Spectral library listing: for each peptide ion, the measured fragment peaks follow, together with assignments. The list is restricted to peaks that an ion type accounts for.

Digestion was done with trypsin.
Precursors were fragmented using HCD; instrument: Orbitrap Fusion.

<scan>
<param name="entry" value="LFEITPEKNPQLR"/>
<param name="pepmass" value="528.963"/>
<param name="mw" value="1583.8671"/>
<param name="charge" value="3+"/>
<Mz>175.118 233.164 261.158 390.201 491.275 513.312 541.799 627.354 653.856 662.862 736.395 755.448 981.541</Mz>
<intensity>296 1000 449 181 568 308 362 226 160 413 271 140 519</intensity>
<label>"y1" "a2" "b2" "b3" "y8++" "y4" "y9++" "y5" "y11-H2O++" "y11++" "y12++" "y6" "y8"</label>
</scan>
P(correct): 0.99

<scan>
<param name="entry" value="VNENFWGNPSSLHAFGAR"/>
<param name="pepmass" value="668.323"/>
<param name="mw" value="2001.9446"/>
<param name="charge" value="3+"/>
<Mz>159.091 175.118 214.117 343.159 450.243 521.280 521.772 607.304 658.339 700.343 700.845 1042.535 1213.600</Mz>
<intensity>691 740 729 292 327 484 850 521 557 464 475 1000 492</intensity>
<label>"W immonium" "y1" "b2" "b3" "y4" "y5" "y10++" "y12++" "y6" "y13++" "y13++ iso1" "y10" "y12"</label>
</scan>
P(correct): 0.99

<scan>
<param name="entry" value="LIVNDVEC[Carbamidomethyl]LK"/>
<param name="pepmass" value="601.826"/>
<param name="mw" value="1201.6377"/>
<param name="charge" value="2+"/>
<Mz>129.102 130.086 147.112 199.179 227.174 329.144 420.225 458.186 549.267 648.335 763.361 877.403 976.469</Mz>
<intensity>167 82 173 1000 599 78 126 43 146 108 161 380 649</intensity>
<label>"y1-H2O" "y1-NH3" "y1" "a2" "b2" "internal VND" "y3" "internal NDVE" "y4" "y5" "y6" "y7" "y8"</label>
</scan>
P(correct): 0.99